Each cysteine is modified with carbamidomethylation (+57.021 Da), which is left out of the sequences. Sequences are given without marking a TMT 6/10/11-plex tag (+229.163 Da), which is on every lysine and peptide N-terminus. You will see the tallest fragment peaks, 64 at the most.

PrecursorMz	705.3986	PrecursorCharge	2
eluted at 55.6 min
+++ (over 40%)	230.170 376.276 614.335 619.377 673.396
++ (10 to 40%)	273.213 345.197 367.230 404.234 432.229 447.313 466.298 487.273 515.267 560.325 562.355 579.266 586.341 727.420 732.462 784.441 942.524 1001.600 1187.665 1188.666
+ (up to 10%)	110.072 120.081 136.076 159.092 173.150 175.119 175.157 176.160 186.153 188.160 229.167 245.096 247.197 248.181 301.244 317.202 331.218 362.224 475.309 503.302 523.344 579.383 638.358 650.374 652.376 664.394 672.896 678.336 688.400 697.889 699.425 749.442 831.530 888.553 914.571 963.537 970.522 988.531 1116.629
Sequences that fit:
1) DSM[Oxidation]VLGWK [very strong]
PTMs: oxidation on M3; Theoretical neutral mass: 1408.7790 Da; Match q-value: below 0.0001; Protein: Myomesin-1 (Myom1, Q62234); Species: Mus musculus; Order taken from the database: none
Ion assignments: 159.092: imm(W), 230.170: tag ion, 317.202: a1, 345.197: b1, 376.276: y1, 404.234: a2, 432.229: b2, 515.267: b3-CH4SO, 562.355: y2, 579.266: b3, 614.335: b4-CH4SO, 619.377: y3, 673.396: prec-CH4SO²⁺, 678.336: b4, 727.420: b5-CH4SO, 732.462: y4, 784.441: b6-CH4SO, 831.530: y5, 914.571: y6-CH4SO, 970.522: b7-CH4SO, 1001.600: y7-CH4SO
Another precursor seems to contribute: SSVFVVDAK, 2+, precursor 705.43. Ions: 447.313: y2, 503.302: b3, 650.374: b4, 749.442: b5, 963.537: b7

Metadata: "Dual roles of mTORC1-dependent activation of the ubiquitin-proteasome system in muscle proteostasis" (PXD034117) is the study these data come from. In terms of species, the sample is from Mus musculus. Sample details: material: skeletal muscle. Proteolysis: trypsin. Tandem mass spectra were obtained on Q Exactive HF.